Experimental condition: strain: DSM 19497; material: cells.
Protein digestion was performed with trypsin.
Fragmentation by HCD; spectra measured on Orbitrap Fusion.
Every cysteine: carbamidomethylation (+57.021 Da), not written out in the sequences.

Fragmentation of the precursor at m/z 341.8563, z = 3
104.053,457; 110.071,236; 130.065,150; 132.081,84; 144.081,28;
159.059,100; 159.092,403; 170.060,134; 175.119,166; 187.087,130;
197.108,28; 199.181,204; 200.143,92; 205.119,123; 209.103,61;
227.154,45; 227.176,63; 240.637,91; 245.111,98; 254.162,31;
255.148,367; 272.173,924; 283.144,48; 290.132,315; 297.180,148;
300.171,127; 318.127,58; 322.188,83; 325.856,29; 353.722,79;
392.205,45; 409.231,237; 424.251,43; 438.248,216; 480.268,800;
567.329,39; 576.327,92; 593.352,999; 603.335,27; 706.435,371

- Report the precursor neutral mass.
  Subtract 1.00728 from the m/z and multiply the result by 3: 1022.547 Da.

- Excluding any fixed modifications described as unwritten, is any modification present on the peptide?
  No modifications to list.

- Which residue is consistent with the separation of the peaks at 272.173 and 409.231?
  Here the gap is 137.058, a match for histidine (H) with its residue mass of 137.059.

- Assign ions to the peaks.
  imm M (104.053) | imm H (110.071) | imm W (159.092) | y(1) (175.119) | int(LL-CO) (199.181) | y(3)++ (205.119) | int(AH) (209.103) | int(LL) (227.176) | y(4)++ (240.637) | y(2)-H2O (254.162) | y(2)-NH3 (255.148) | y(2) (272.173) | a(2) (290.132) | y(5)++ (297.180) | int(WL) (300.171) | b(2) (318.127) | int(LAH) (322.188) | y(6)++ (353.722) | y(3)-NH3 (392.205) | y(3) (409.231) | y(7)-NH3++ (438.248) | y(4) (480.268) | y(5)-NH3 (576.327) | y(5) (593.352) | y(6) (706.435)

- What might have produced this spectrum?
  MWLLAHPR - 99%

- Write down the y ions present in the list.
  y1, y2, y3, y4, y5 and y6.

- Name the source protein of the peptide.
  Integrase core domain protein (FEAC_30040, A0A0D8FQ37), residues 296 to 303; it is shared, with other genes numbering 2.

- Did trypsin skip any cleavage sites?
  The peptide contains none.

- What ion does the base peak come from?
  At m/z 593.352 the ion is y(5), which denotes the last 5 residues (LAHPR), charge 1+.